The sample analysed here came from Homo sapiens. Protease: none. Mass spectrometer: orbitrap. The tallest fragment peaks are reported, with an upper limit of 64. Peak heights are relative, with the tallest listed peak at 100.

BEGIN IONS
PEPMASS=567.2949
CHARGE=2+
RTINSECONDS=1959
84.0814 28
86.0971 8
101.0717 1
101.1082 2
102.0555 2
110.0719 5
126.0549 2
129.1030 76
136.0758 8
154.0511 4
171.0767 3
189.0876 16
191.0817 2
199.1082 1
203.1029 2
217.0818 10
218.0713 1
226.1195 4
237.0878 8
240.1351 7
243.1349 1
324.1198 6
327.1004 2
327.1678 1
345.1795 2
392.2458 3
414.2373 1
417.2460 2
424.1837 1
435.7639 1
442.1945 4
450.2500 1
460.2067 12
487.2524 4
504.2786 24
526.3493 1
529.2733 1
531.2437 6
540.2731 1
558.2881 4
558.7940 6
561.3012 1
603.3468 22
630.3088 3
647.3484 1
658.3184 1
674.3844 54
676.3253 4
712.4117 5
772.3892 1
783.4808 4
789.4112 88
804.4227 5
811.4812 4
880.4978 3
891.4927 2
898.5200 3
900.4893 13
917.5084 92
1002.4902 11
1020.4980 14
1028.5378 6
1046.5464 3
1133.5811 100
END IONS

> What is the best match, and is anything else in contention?
SEKDAVSREI [0.99]

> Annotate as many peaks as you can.
K-NH3 immonium = 84.0814; L/I immonium = 86.0971; K immonium = 101.1082; E immonium = 102.0555; a2 = 189.0876; b2 = 217.0818; y2-H2O = 243.1349; b3-H2O = 327.1678; b3 = 345.1795; internal KDAV = 414.2373; y3 = 417.2460; b4-H2O = 442.1945; y8-H2O^2 = 450.2500; b4 = 460.2067; y4-NH3 = 487.2524; y4 = 504.2786; b5 = 531.2437; p-H2O^2 = 558.2881; y5 = 603.3468; b6 = 630.3088; y6 = 674.3844; y7-NH3 = 772.3892; y7 = 789.4112; y8-NH3 = 900.4893; y8 = 917.5084; b9 = 1002.4902; y9-H2O = 1028.5378; y9 = 1046.5464; p = 1133.5811